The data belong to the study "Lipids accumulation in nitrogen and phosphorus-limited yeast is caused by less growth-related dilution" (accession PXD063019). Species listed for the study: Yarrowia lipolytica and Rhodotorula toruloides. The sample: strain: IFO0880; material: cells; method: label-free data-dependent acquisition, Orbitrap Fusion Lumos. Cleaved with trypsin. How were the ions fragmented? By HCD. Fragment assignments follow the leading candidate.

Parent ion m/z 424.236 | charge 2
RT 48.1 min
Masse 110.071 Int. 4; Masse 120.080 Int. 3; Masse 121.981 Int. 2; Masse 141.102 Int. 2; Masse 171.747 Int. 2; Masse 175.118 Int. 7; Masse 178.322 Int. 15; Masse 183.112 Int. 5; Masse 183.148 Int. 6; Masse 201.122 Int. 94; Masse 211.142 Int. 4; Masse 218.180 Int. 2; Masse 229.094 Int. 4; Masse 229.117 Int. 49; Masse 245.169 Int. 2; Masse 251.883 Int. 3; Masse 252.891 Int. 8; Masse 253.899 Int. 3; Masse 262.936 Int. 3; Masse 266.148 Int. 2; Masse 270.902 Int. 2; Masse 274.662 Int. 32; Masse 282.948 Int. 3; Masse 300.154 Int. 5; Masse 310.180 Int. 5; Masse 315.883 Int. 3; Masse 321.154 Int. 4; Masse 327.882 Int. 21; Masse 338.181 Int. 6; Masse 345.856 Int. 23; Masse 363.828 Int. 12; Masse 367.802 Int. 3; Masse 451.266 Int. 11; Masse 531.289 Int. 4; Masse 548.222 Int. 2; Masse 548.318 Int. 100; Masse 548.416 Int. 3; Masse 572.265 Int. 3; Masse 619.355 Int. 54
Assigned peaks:
- y1, 175.118
- y2, 338.181
- y3, 451.266
- y4, 548.318
- y4++, 274.662
- y5, 619.355
- y5++, 310.180
- b2, 229.117
- b3, 300.154
- y2-NH3, 321.154
- y4-NH3, 531.289
- y4-NH3++, 266.148
- a2, 201.122
- PL-CO internal, 183.148
- PL internal, 211.142
Call: DLAPLYR
Est. probability: 99%
Formula: C39H62N10O11
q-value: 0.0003
Neutral mass: 846.457 Da
Residues whose order the peaks leave open: D1-L2